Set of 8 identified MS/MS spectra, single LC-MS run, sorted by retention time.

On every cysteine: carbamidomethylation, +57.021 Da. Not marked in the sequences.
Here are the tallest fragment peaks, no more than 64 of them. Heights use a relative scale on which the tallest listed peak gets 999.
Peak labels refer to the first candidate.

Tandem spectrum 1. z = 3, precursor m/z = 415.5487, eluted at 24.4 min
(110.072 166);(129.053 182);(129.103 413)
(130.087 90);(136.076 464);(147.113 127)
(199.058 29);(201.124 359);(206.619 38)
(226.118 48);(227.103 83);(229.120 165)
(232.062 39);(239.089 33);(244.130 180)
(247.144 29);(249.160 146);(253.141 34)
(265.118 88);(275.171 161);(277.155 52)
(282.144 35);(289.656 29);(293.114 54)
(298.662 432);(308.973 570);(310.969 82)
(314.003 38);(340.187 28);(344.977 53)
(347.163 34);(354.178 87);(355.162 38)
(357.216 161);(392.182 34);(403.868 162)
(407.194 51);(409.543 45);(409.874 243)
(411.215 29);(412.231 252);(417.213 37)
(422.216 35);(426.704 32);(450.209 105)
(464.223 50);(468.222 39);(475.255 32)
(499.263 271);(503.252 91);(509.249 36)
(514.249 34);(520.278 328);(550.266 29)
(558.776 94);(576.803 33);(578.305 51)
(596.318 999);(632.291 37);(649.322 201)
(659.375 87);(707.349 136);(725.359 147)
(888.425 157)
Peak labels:
m/z 147.113: y1+
m/z 275.171: y3+
m/z 412.231: y4+
m/z 206.619: y4++
m/z 499.263: y5+
m/z 596.318: y6+
m/z 298.662: y6++
m/z 725.359: y7+
m/z 888.425: y8+
m/z 558.776: y10++
m/z 244.130: b2+
m/z 357.216: b3+
m/z 520.278: b4+
m/z 649.322: b5+
m/z 417.213: b7++
m/z 514.249: b9++
m/z 129.103: y1-H2O+
m/z 130.087: y1-NH3+
m/z 201.124: y2-NH3+
m/z 578.305: y6-H2O+
m/z 289.656: y6-H2O++
m/z 707.349: y7-H2O+
m/z 354.178: y7-H2O++
m/z 550.266: y10-NH3++
m/z 226.118: b2-H2O+
m/z 227.103: b2-NH3+
m/z 340.187: b3-NH3+
m/z 503.252: b4-NH3+
m/z 632.291: b5-NH3+
m/z 409.543: precursor-H2O+++
m/z 409.874: precursor-NH3+++
m/z 229.120: int. DL
m/z 249.160: int. LY-CO
m/z 265.118: int. YE-CO
m/z 277.155: int. LY
m/z 293.114: int. YE
m/z 392.182: int. DLY
m/z 450.209: int. PSHGA
m/z 110.072: imm H
m/z 136.076: imm Y
Peptide candidates:
1) KDLYEPSHGAK (high, 99%)
Modified residues: none
Bonds covered: 10 of 10
From protein: Bifunctional 3'-phosphoadenosine 5'-phosphosulfate synthase 1 (PAPSS1, O43252)
Organism: Homo sapiens

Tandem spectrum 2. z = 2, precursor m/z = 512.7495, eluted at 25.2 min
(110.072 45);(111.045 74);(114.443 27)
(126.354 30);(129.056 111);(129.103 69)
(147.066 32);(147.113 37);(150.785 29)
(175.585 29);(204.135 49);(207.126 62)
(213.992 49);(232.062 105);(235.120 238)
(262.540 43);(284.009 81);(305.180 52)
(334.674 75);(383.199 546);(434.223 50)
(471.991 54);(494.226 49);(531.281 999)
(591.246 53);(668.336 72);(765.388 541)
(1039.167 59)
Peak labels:
m/z 147.113: y1+
m/z 204.135: y2+
m/z 305.180: y3+
m/z 434.223: y4+
m/z 531.281: y5+
m/z 668.336: y6+
m/z 334.674: y6++
m/z 765.388: y7+
m/z 383.199: y7++
m/z 494.226: b5+
m/z 129.103: y1-H2O+
m/z 207.126: int. PH-CO
m/z 235.120: int. PH
m/z 110.072: imm H
Peptide candidates:
1) AGMPHPETGK (high, 99%)
Modified residues: none
Bonds covered: 7 of 9
From protein: Bifunctional 3'-phosphoadenosine 5'-phosphosulfate synthase 1 (PAPSS1, O43252)
Organism: Homo sapiens

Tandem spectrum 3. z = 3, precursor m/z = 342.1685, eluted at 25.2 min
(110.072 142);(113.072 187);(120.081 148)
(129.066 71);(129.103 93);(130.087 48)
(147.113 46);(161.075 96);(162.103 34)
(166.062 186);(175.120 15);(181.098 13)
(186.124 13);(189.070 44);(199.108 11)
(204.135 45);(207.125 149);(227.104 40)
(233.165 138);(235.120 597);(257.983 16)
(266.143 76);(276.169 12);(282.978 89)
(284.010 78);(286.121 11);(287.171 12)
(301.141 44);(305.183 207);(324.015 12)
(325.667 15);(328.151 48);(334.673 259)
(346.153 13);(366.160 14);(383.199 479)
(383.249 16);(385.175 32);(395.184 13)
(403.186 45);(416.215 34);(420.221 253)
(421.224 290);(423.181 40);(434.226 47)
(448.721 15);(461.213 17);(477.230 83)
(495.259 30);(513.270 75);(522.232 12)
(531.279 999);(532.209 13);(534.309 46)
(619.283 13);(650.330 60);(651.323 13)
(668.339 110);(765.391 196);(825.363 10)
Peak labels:
m/z 147.113: y1+
m/z 204.135: y2+
m/z 305.183: y3+
m/z 434.226: y4+
m/z 531.279: y5+
m/z 266.143: y5++
m/z 668.339: y6+
m/z 334.673: y6++
m/z 765.391: y7+
m/z 383.199: y7++
m/z 448.721: y8++
m/z 477.230: y9++
m/z 129.066: b2+
m/z 129.103: y1-H2O+
m/z 130.087: y1-NH3+
m/z 186.124: y2-H2O+
m/z 287.171: y3-H2O+
m/z 416.215: y4-H2O+
m/z 513.270: y5-H2O+
m/z 650.330: y6-H2O+
m/z 325.667: y6-H2O++
m/z 161.075: int. GM-CO
m/z 189.070: int. GM
m/z 199.108: int. PE-CO
m/z 207.125: int. PH-CO
m/z 227.104: int. PE
m/z 235.120: int. PH
m/z 286.121: int. GMP
m/z 328.151: int. PET
m/z 366.160: int. MPH
m/z 385.175: int. PETG
m/z 423.181: int. GMPH
m/z 461.213: int. PHPE
m/z 619.283: int. PHPETG
m/z 110.072: imm H
Peptide candidates:
1) AGMPHPETGK (high, 99%)
Modified residues: none
Bonds covered: 9 of 9
From protein: Bifunctional 3'-phosphoadenosine 5'-phosphosulfate synthase 1 (PAPSS1, O43252)
Organism: Homo sapiens

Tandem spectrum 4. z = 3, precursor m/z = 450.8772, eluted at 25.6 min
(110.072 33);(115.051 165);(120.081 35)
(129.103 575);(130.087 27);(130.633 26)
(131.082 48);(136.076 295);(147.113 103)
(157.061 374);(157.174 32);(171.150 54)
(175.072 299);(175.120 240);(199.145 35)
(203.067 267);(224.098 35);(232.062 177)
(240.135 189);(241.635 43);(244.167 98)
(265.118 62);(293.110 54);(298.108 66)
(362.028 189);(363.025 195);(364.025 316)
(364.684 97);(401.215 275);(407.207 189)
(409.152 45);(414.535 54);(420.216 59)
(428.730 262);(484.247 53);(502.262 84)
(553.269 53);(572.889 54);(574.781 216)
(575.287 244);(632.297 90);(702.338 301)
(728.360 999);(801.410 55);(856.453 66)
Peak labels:
m/z 175.120: y1+
m/z 401.215: y3+
m/z 502.262: y4+
m/z 728.360: y6+
m/z 364.684: y6++
m/z 856.453: y7+
m/z 428.730: y7++
m/z 574.781: y9++
m/z 632.297: y10++
m/z 203.067: b2+
m/z 484.247: y4-H2O+
m/z 420.216: y7-NH3++
m/z 175.072: a2+
m/z 136.076: imm Y
m/z 575.287: y9++ isotope
Peptide candidates:
1) SDYEKPETPER (high, 99%)
Modified residues: none
Bonds covered: 7 of 10
From protein: Bifunctional 3'-phosphoadenosine 5'-phosphosulfate synthase 2 (PAPSS2, O95340)
Organism: Homo sapiens

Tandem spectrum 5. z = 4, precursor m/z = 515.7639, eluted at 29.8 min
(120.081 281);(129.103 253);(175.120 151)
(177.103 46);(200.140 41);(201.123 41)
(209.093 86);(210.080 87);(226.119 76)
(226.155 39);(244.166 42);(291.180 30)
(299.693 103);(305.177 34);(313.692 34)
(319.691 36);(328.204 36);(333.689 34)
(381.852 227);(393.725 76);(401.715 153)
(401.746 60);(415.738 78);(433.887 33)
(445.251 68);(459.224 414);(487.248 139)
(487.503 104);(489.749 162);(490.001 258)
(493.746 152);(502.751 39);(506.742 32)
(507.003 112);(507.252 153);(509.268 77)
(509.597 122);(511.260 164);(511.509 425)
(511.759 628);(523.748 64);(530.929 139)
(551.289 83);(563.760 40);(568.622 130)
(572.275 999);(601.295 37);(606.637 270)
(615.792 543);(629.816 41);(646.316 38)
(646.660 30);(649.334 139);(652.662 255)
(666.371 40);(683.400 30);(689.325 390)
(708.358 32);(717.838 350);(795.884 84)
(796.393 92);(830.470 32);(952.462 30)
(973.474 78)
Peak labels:
m/z 175.120: y1+
m/z 646.316: y5+
m/z 401.715: y6++
m/z 459.224: y7++
m/z 523.748: y8++
m/z 572.275: y9++
m/z 381.852: y9+++
m/z 615.792: y10++
m/z 689.325: y11++
m/z 717.838: y12++
m/z 952.462: y16++
m/z 629.816: b11++
m/z 563.760: y9-NH3++
m/z 305.177: b5-NH3++
m/z 129.103: a1+
m/z 511.260: precursor-H2O++++
m/z 511.509: precursor-NH3++++
m/z 120.081: imm F
m/z 511.759: precursor-NH3++++ isotope
Peptide candidates:
1) (carb)-LNKNLGFSPEDREENVR (fairly high, 90%)
Modified residues: carbamylation on the N-terminus
Bonds covered: 10 of 16
From protein: Bifunctional 3'-phosphoadenosine 5'-phosphosulfate synthase 1 (PAPSS1, O43252)
Organism: Homo sapiens

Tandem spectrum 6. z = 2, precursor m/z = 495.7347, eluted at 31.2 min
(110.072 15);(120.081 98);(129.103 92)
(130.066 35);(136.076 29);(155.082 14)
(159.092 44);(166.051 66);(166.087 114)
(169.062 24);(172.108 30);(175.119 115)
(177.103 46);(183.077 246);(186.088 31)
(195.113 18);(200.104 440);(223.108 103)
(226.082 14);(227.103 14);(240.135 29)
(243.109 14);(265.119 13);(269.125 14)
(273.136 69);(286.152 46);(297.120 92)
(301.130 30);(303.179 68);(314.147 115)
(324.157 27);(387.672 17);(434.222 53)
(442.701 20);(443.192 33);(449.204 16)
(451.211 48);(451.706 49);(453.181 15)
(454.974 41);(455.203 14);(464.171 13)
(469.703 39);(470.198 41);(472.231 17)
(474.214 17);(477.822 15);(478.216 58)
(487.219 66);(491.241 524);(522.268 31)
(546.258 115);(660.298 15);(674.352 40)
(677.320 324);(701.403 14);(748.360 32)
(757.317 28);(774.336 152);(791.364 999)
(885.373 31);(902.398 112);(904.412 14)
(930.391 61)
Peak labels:
m/z 175.119: y1+
m/z 303.179: y2+
m/z 434.222: y3+
m/z 491.241: y4+
m/z 677.320: y5+
m/z 791.364: y6+
m/z 200.104: b2+
m/z 314.147: b3+
m/z 474.214: y4-NH3+
m/z 660.298: y5-NH3+
m/z 774.336: y6-NH3+
m/z 387.672: y6-NH3++
m/z 902.398: y7-NH3+
m/z 451.706: y7-NH3++
m/z 183.077: b2-NH3+
m/z 297.120: b3-NH3+
m/z 172.108: a2+
m/z 286.152: a3+
m/z 487.219: precursor-NH3++
m/z 243.109: int. QN
m/z 273.136: int. NW-CO
m/z 301.130: int. NW
m/z 159.092: imm W
Peptide candidates:
1) AQNWGMQR (high, 99%)
Modified residues: none
Bonds covered: 6 of 7
From protein: Bifunctional 3'-phosphoadenosine 5'-phosphosulfate synthase 1 (PAPSS1, O43252)
Organism: Homo sapiens

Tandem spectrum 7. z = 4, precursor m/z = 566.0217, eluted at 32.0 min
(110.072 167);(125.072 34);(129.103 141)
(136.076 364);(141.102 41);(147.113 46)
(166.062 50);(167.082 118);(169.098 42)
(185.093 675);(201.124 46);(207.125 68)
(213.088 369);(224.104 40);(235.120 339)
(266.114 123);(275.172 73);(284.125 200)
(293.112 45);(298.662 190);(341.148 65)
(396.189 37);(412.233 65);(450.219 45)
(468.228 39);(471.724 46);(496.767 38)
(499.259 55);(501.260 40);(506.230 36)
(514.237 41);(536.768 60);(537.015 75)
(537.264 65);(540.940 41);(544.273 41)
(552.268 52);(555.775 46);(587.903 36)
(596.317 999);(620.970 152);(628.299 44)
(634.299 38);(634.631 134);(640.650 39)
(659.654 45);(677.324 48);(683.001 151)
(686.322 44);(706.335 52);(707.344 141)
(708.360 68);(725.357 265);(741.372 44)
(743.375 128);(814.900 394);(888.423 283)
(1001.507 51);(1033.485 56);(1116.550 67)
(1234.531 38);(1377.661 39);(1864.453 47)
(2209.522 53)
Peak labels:
m/z 147.113: y1+
m/z 275.172: y3+
m/z 412.233: y4+
m/z 499.259: y5+
m/z 596.317: y6+
m/z 298.662: y6++
m/z 725.357: y7+
m/z 888.423: y8+
m/z 1001.507: y9+
m/z 501.260: y9++
m/z 814.900: y15++
m/z 129.103: y1-H2O+
m/z 201.124: y2-NH3+
m/z 707.344: y7-H2O+
m/z 167.082: int. PS-H2O
m/z 185.093: int. PS
m/z 207.125: int. PH-CO
m/z 235.120: int. PH
m/z 293.112: int. YE
m/z 628.299: int. PETGKD
m/z 110.072: imm H
m/z 136.076: imm Y
Peptide candidates:
1) (ac)-PAGMPHPETGKDLYEPSHGAK (high, 99%)
Modified residues: acetylation on the N-terminus
Bonds covered: 9 of 20
From protein: Bifunctional 3'-phosphoadenosine 5'-phosphosulfate synthase 1 (PAPSS1, O43252)
Organism: Homo sapiens

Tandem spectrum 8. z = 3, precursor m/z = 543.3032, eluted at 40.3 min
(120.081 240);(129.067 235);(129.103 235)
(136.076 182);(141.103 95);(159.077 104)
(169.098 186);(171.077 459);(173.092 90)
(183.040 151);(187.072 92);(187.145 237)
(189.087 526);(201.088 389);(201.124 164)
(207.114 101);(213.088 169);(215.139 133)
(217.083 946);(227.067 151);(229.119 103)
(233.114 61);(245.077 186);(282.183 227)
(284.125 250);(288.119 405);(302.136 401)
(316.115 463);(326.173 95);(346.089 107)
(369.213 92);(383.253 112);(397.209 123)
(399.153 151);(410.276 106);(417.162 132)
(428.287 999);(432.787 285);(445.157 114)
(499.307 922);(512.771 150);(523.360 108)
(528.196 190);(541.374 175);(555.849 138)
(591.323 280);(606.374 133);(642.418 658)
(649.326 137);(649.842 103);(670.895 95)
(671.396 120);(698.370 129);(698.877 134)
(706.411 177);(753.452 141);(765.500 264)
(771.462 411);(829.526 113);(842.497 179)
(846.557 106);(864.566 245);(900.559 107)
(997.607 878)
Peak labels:
m/z 233.114: y2+
m/z 900.559: y8+
m/z 997.607: y9+
m/z 499.307: y9++
m/z 555.849: y10++
m/z 606.374: y11++
m/z 670.895: y12++
m/z 706.411: y13++
m/z 217.083: b2+
m/z 288.119: b3+
m/z 417.162: b4+
m/z 399.153: b4-H2O+
m/z 189.087: a2+
m/z 282.183: int. LPA
m/z 284.125: int. AET-H2O
m/z 302.136: int. AET
m/z 316.115: int. DAE
m/z 410.276: int. PALK
m/z 523.360: int. PALKI
m/z 671.396: y12++ isotope
Peptide candidates:
1) TDAETLPALKINKVD (high, 99%)
Modified residues: none
Bonds covered: 7 of 14
From protein: Bifunctional 3'-phosphoadenosine 5'-phosphosulfate synthase 1 (PAPSS1, O43252)
Organism: Homo sapiens

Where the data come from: This sample is of Homo sapiens origin. Fragmentation method: HCD.